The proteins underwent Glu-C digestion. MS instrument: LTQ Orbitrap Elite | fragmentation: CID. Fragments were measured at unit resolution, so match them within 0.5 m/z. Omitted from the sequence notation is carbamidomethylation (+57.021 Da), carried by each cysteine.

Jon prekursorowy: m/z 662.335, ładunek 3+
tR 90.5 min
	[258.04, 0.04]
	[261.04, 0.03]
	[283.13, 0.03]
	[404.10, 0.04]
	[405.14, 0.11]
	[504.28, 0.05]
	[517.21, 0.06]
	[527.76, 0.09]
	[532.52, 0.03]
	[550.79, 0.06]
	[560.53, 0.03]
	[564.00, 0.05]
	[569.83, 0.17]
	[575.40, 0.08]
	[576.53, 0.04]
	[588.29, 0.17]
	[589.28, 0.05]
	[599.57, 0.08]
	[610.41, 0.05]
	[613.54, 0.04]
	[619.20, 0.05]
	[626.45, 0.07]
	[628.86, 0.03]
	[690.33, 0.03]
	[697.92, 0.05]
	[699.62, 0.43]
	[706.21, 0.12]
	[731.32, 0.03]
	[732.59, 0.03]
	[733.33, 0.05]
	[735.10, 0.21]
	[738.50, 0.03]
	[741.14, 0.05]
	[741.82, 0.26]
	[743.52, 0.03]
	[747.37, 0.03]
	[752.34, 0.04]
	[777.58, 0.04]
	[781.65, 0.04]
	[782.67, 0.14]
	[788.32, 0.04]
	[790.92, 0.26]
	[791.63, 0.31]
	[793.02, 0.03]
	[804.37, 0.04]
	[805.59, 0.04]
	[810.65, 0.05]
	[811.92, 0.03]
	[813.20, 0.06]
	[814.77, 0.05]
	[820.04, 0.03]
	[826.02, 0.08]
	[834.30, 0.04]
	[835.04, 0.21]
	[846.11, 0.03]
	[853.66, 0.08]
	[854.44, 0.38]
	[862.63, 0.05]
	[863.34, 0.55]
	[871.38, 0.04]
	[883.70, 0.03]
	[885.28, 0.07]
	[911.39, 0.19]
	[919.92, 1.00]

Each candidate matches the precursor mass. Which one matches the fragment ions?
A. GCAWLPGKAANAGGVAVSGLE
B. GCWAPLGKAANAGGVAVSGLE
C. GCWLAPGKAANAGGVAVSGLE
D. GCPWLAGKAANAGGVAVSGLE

Best fit: C

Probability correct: 0.99
Assigned peaks:
- 919.92: b(20)++
- 863.34: b(19)++
- 699.62: y(16)++
- 791.63: y(18)++
- 741.82: b(16)++
- 790.92: b(17)++
- 735.10: y(17)++
- 588.29: b(5)
- 782.67: y(18)-H2O++ or b(17)-NH3++
- 706.21: b(15)++
- 405.14: y(4)
- 575.40: y(6)
- 599.57: b(12)++
- 517.21: b(4)
- 589.28: b(5) isotope
- 504.28: y(5)
- 404.10: b(3)
- 788.32: y(9)
- 261.04: y(2)
- 731.32: y(8)